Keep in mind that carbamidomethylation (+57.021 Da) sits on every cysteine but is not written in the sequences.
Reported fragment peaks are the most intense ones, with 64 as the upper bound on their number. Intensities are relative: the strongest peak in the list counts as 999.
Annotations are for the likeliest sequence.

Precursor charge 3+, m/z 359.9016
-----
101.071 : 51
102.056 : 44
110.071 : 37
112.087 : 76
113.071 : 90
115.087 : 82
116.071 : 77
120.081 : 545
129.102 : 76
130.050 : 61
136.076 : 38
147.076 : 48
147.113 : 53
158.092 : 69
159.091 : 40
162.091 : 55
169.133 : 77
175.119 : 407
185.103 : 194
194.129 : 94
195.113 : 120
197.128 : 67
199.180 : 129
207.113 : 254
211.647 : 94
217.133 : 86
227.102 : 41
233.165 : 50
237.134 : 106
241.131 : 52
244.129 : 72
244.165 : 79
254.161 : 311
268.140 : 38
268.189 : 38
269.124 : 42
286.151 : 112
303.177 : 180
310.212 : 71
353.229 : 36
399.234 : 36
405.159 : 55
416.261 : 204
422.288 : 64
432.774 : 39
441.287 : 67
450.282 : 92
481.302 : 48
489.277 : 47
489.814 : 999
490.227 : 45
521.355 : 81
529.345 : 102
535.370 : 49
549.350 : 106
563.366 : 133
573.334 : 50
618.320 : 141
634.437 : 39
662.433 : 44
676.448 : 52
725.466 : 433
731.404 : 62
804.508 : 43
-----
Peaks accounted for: 175.119 is y1, 303.177 is y2, 416.261 is y3, 529.345 is y4, 725.466 is y6, 441.287 is y7^2+, 489.814 is y8^2+, 197.128 is b2, 353.229 is b3, 450.282 is b4, 549.350 is b5, 662.433 is b6, 158.092 is y1-NH3, 286.151 is y2-NH3, 399.234 is y3-NH3, 432.774 is y7-NH3^2+, 481.302 is y8-NH3^2+, 217.133 is b4-NH3^2+, 169.133 is a2, 422.288 is a4, 521.355 is a5, 634.437 is a6, 254.161 is internal-PR, 310.212 is internal-PVL, 563.366 is internal-PRPVL, 676.448 is internal-PRPVLI, 101.071 is immonium Q, 112.087 is immonium R-NH3
Suggested sequence: VPRPVLIQR (99%)
Modified residues: none
Calculated monoisotopic mass: 1076.6818 Da
Share of listed intensity explained: 57%
Bond coverage: 8 of 8
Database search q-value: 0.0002

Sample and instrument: The specimen is from Synechococcus elongatus PCC 7942 = FACHB-805. Recorded for this sample: strain: PCC 7942; material: isolated thylakoid membranes; genotype: wild type; medium: BG11; treatment: growth light (40 µmol photons m-2 s-1); time: 14 days. Digested with trypsin. Instrument used: Q Exactive.